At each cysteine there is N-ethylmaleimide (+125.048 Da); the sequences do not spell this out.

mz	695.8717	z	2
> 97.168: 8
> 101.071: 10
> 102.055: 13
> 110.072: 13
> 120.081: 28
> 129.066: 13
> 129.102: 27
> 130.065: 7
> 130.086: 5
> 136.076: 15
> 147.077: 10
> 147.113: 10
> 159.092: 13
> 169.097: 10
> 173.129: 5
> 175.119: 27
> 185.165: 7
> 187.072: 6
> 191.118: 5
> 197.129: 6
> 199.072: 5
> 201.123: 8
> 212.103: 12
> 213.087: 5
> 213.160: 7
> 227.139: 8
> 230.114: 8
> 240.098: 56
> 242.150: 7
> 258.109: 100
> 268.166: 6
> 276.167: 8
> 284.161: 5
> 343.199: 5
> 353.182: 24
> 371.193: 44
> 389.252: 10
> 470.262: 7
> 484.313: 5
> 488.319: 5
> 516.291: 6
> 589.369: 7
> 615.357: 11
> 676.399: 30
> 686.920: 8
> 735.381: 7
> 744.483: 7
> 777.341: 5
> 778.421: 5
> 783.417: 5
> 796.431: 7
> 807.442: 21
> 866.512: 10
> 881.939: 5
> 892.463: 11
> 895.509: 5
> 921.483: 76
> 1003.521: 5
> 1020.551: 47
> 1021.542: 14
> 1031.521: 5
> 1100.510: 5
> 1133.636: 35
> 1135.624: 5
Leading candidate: [Acetyl]-SQLVNMSTVLTR, 0.85; or none of these, 0.15
Modifications: acetylation on the N-terminus | Chemical formula: C58H103N17O20S | Theoretical neutral mass: 1389.7286 Da | Cleavages seen: 10 of 11 | Observed mass: 1389.729 Da
Fragment matches:
* 175.119 = y_1
* 276.167 = y_2
* 389.252 = y_3
* 488.319 = y_4
* 589.369 = y_5
* 676.399 = y_6
* 807.442 = y_7
* 921.483 = y_8
* 1020.551 = y_9
* 1133.636 = y_10
* 258.109 = b_2
* 371.193 = b_3
* 470.262 = b_4
* 1003.521 = y_9-NH3
* 240.098 = b_2-H2O
* 353.182 = b_3-H2O
* 102.055 = a_1
* 230.114 = a_2
* 343.199 = a_3
* 173.129 = internal-TV-CO
* 185.165 = internal-LV-CO
* 201.123 = internal-TV
* 213.160 = internal-LV
* 242.150 = internal-QL
* 101.071 = immonium Q

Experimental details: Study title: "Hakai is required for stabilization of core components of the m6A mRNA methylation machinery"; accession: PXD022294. Source species: Drosophila melanogaster. Sample conditions: strain: S2R+; material: cells; genotype: control knockdown (lacZ dsRNA). Proteolysis: trypsin. Mass spectrometer: Q Exactive Plus. Fragmentation method: HCD.